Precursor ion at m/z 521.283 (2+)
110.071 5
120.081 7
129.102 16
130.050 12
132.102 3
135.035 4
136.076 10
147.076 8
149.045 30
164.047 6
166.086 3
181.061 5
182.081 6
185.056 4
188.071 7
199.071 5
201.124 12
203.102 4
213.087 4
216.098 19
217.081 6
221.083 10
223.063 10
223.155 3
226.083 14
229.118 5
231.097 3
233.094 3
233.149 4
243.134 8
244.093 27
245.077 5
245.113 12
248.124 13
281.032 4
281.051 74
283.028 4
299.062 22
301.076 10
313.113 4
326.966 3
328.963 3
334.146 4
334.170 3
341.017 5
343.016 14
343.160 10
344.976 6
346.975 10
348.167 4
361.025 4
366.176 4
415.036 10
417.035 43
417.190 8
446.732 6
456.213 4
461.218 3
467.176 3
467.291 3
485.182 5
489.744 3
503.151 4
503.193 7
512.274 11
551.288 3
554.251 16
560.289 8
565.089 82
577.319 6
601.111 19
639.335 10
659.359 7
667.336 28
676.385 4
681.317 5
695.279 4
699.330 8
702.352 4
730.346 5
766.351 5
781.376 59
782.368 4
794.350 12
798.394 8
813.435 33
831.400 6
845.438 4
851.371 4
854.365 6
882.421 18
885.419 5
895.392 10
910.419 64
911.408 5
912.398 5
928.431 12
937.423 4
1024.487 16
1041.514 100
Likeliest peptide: EVHVSKETI
Certainty: fairly confident, 90%
Mods: none | Elemental formula: C45H76N12O16 | Calculated mass: 1040.5502 Da | Matched intensity: 7% | Bond coverage: 5 of 8 | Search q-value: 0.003 | Residues whose order the peaks leave open: E1-V2, S5-E7
Peaks accounted for: 110.071 imm. H, 132.102 y1, 201.124 a2, 229.118 b2, 233.149 y2, 348.167 b3-H2O, 366.176 b3, 446.732 b8-H2O²⁺, 512.274 prec-H2O²⁺, 560.289 y5-NH3, 577.319 y5, 659.359 y6-NH3, 676.385 y6

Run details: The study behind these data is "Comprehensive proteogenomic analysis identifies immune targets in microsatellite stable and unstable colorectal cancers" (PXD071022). Taxon: Homo sapiens. The sample: material: primary tumor tissue (large intestine); clinical group: colorectal adenocarcinoma; extract: HLA class I peptides (W6/32 immunoprecipitation). The workflow contained no protease digestion step. Spectra from Orbitrap Ascend.